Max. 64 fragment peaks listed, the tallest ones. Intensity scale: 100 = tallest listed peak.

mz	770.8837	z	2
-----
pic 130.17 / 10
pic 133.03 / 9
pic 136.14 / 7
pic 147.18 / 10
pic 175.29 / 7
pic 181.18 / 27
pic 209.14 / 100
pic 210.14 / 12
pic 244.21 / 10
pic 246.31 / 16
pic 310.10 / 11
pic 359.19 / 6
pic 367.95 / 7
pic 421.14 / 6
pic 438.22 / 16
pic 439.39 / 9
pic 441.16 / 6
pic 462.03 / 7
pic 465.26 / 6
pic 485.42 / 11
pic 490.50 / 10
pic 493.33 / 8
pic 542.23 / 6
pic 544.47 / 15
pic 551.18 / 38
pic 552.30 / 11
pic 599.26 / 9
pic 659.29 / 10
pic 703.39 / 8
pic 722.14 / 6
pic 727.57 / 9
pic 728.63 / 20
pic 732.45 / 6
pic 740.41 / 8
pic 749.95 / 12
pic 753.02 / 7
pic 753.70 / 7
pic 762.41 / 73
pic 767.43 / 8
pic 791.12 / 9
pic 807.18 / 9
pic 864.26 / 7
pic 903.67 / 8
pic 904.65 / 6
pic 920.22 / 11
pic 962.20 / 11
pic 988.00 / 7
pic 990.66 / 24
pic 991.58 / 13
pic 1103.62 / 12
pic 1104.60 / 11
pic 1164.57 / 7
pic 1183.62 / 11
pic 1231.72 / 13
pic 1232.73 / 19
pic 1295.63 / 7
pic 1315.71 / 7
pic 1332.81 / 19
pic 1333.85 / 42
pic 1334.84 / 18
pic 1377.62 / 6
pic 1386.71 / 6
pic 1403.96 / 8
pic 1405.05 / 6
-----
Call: HATGAISEDDGQLVK
P(correct): 0.99
Chemical formula: C64H105N19O25 | Monoisotopic mass: 1539.7529 Da | Matched intensity: 50% | Cleavages seen: 12 of 14 | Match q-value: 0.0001 | Protein match: Sulfite reductase [NADPH] hemoprotein beta-component (cysI, A9W4X6) | Position in protein: 69-83 | Organism: Methylorubrum extorquens | Precursor neutral mass: 1539.753 Da | Order not shown by the fragments: G4-A5, G11-Q12
Fragment ions:
130.17  y(1)-NH3
147.18  y(1)
181.18  a(2)
209.14  b(2)
246.31  y(2)
310.10  b(3)
359.19  y(3)
438.22  b(5)
544.47  y(5)
551.18  b(6)
552.30  b(6) isotope
659.29  y(6)
767.43  b(8)
864.26  b(9)-H2O
903.67  y(8)
904.65  y(8) isotope
990.66  y(9)
991.58  y(9) isotope
1103.62  y(10)
1164.57  b(12)-H2O
1231.72  y(12)
1295.63  b(13)
1315.71  y(13)-NH3
1332.81  y(13)
1377.62  b(14)-NH3
1386.71  y(14)-NH3
1403.96  y(14)
1405.05  y(14) isotope

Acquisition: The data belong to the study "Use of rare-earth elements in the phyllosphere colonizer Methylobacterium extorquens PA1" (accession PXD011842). The biological source of the sample is Methylorubrum extorquens PA1. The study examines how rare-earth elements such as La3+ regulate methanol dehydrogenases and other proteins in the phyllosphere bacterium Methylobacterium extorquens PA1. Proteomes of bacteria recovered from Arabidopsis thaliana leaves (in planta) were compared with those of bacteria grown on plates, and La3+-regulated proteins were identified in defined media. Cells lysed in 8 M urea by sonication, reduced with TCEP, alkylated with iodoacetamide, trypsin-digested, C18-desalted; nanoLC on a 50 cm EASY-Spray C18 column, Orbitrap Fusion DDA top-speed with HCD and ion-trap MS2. Conditions of this sample: strain: PA1; material: bacterial cells. Protease for the digest: trypsin. The fragmentation method was HCD, and the measurements were made on Orbitrap Fusion. MS2 resolution: low (0.5 m/z tolerance).